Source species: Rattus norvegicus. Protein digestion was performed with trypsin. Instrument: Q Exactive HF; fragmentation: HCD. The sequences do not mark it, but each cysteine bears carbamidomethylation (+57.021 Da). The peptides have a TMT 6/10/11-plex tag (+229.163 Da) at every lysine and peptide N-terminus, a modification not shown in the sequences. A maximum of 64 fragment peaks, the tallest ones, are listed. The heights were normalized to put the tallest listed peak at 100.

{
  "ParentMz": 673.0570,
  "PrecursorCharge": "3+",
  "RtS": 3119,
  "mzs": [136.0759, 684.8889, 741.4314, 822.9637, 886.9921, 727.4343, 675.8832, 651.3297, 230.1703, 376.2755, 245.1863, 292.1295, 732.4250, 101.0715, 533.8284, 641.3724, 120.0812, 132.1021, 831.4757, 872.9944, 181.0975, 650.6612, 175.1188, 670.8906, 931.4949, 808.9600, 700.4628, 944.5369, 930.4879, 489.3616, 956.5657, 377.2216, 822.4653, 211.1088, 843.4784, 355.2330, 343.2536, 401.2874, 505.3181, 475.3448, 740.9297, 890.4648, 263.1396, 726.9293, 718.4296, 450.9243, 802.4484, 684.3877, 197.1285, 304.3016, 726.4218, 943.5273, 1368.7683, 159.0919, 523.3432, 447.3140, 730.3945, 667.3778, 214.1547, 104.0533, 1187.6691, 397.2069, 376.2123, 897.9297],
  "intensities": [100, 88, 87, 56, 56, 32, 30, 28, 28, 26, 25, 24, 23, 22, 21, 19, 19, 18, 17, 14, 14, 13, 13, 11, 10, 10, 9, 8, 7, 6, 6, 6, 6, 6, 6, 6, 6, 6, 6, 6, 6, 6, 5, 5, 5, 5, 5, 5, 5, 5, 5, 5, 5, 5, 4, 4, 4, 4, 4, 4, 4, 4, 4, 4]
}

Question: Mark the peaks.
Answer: 132.1021 is y1 | 245.1863 is y2 | 343.2536 is b1 | 533.8284 is b7++ | 641.3724 is b9++ | 1368.7683 is b10 | 684.8889 is b10++ | 741.4314 is b11++ | 822.9637 is b12++ | 886.9921 is b13++ | 943.5273 is b14++ | 355.2330 is y3-H2O | 675.8832 is b10-H2O++ | 732.4250 is b11-H2O++ | 667.3778 is precursor-NH3+++ | 292.1295 is int. YQ | 101.0715 is immonium Q | 136.0759 is immonium Y | 230.1703 is whole tag

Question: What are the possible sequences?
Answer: LLERPLDSQSIYQLI
P(correct): 0.99